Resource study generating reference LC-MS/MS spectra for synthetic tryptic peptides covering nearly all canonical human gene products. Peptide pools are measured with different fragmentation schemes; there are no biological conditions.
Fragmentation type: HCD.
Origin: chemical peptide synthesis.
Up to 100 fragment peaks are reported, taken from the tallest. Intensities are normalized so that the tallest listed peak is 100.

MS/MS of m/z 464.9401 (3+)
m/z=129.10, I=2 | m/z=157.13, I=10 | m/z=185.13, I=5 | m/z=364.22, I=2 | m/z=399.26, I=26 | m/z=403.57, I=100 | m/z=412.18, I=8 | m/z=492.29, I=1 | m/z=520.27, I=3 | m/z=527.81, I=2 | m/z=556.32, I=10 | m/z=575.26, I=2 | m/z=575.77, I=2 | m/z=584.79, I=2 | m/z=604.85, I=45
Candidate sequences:
  ALPGAADLRPKGAR - 0.90
Formula: C60H105N21O17
Calculated mass: 1391.7997 Da
Intensity explained: 94%
Cleavages seen: 5 of 13
Precursor neutral mass: 1391.798 Da
Stretches of unproven order: A1-L2, A6-D7, L8-R14
Fragment matches: y7++ 399.26, y9++ 492.29, y10++ 527.81, y11++ 556.32, y12++ 604.85, y12+++ 403.57, b2 185.13, a2 157.13, internal-PGAAD 412.18